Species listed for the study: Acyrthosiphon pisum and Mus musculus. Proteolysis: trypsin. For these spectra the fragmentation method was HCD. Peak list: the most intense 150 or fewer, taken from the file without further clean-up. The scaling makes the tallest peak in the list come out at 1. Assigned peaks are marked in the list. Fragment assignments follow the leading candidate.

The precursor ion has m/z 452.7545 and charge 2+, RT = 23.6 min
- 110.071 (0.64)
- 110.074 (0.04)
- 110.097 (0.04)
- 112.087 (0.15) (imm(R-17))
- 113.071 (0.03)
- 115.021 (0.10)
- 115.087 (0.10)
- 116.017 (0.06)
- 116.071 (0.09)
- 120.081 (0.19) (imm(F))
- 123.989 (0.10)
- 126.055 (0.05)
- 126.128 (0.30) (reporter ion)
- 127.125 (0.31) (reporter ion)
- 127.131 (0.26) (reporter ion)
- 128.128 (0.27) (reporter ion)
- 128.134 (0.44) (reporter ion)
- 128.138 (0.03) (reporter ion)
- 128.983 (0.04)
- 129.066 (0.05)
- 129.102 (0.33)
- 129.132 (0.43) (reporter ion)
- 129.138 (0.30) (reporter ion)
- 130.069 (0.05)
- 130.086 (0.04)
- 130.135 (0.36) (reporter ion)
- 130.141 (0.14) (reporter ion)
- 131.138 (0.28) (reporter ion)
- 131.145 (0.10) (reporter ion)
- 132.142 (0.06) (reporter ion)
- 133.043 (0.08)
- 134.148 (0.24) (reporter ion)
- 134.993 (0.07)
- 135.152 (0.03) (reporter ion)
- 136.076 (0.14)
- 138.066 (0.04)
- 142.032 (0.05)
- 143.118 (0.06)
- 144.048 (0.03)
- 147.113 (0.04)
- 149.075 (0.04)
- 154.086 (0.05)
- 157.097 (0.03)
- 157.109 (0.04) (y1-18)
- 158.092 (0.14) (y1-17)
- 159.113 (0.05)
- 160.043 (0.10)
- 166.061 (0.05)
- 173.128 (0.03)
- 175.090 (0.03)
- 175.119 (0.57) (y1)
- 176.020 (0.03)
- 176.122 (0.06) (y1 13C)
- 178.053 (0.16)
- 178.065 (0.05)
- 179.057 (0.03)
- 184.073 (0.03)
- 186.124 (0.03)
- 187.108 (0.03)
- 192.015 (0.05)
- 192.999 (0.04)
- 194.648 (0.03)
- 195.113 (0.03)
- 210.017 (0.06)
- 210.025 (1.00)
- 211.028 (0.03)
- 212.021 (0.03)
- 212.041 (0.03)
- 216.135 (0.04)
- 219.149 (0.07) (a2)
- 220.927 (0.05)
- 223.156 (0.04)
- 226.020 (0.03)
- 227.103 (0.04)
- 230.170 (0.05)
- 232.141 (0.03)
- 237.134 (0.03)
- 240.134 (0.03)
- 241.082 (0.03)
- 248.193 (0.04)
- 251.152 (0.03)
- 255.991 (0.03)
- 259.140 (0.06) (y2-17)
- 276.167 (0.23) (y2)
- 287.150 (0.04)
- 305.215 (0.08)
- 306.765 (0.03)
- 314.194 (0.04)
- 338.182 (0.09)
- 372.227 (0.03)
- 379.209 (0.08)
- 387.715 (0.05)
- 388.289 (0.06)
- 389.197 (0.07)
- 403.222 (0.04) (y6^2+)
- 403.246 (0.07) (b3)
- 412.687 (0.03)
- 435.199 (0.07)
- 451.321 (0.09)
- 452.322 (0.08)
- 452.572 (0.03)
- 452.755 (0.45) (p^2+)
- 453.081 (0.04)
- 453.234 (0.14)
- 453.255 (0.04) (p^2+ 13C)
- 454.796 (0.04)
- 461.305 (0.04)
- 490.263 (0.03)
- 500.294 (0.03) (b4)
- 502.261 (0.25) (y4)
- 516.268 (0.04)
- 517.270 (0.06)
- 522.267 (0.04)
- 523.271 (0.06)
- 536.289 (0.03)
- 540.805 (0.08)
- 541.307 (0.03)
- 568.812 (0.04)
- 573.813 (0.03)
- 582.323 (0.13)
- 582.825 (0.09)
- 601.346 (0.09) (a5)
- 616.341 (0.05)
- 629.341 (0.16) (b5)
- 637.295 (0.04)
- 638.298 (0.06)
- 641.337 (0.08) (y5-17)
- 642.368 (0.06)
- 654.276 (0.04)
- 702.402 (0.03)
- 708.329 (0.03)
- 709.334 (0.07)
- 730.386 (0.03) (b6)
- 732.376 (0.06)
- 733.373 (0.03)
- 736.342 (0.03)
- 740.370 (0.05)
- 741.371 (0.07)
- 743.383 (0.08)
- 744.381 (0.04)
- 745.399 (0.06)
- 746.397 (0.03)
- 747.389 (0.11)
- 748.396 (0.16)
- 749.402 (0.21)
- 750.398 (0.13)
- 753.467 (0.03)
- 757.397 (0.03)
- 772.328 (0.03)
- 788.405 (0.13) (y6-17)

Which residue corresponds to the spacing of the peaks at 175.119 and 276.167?
That is a gap of 101.048, so it matches threonine (T) (residue mass 101.048).

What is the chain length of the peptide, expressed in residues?
7 amino acid residues.

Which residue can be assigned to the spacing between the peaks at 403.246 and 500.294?
Peak-to-peak difference 97.048; matches proline (P), residue mass 97.053.

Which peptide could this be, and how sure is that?
  VFRPETR	probable

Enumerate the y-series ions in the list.
y1, y2, y4 and y6.